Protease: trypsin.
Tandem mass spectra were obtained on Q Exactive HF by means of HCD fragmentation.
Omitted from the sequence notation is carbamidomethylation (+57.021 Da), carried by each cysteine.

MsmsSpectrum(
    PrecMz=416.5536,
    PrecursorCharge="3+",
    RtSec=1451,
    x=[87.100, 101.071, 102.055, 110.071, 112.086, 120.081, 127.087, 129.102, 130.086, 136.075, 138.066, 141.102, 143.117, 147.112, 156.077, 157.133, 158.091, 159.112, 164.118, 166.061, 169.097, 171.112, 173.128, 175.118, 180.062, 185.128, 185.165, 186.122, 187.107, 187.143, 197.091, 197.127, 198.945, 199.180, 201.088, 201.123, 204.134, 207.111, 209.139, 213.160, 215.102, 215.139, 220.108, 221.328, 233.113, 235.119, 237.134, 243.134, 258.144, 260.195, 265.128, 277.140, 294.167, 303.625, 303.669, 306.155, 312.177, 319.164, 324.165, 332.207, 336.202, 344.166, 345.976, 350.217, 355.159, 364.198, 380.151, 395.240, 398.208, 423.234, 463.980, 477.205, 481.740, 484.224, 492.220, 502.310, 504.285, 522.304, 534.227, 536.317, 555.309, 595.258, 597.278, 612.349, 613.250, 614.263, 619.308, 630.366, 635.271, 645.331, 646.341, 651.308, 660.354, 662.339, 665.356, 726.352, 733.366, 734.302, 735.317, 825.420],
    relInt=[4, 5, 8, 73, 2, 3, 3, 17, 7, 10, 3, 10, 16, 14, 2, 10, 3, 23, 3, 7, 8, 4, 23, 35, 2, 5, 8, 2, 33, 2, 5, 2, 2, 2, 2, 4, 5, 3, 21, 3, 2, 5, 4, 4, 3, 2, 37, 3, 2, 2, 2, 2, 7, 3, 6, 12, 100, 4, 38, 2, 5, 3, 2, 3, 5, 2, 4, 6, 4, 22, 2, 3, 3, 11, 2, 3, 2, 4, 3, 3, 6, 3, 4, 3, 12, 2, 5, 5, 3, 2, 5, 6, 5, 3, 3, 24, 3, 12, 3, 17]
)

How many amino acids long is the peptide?
11 residues.

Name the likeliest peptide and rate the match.
VSVHVIEGDHR
Confidence: high, 99%

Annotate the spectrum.
y(1) +R 175.118, y(2) +H 312.177, y(4) +GD 484.224, y(6) +IE 726.352, y(7) +V 825.420, y(8)(2+) +H 481.740, b(2) +VS 187.107, b(4) +VH 423.234, b(5) +V 522.304, y(1)-NH3 158.091, y(2)-H2O 294.167, y(5)-H2O 595.258, b(2)-H2O 169.097, a(2) 159.112, a(4) 395.240, internal VI-CO 185.165, internal VH-CO 209.139, internal VI 213.160, internal IE-CO 215.139, internal VH 237.134, internal IE 243.134, internal SVH-H2O 306.155, internal SVH 324.165, internal VHV 336.202, internal HVI 350.217, immonium E 102.055, immonium H 110.071, immonium R-NH3 112.086

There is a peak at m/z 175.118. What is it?
The ion y(1) gives the peak at m/z 175.118; it corresponds to the last residue (R), charge 1+.